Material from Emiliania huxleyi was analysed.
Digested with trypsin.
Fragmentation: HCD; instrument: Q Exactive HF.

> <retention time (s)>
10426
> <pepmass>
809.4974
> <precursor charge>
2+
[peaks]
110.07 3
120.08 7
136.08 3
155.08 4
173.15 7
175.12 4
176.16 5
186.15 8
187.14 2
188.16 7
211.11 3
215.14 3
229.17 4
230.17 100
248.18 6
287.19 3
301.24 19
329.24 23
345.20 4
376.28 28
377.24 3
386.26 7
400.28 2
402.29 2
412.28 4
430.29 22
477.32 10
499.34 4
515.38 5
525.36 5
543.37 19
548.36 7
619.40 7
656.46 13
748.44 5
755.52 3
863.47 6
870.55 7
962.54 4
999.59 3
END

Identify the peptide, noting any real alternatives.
{"[TMT6plex]-VTLLVDEAATK[TMT6plex]": "secure"}

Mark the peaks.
{"y1+": 376.28, "y2+": 477.32, "y3+": 548.36, "y4+": 619.40, "y5+": 748.44, "y6+": 863.47, "y7+": 962.54, "b1+": 329.24, "b2+": 430.29, "b3+": 543.37, "b4+": 656.46, "b5+": 755.52, "b6+": 870.55, "b7+": 999.59, "b2-H2O+": 412.28, "b3-H2O+": 525.36, "a1+": 301.24, "a2+": 402.29, "a3+": 515.38, "int. TL-CO": 187.14, "int. TL": 215.14, "intact tag": 230.17}

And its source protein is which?
ATP synthase epsilon chain, chloroplastic (atpE, Q4G3C9), residues 99 to 109.

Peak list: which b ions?
b1, b2, b3, b4, b5, b6 and b7.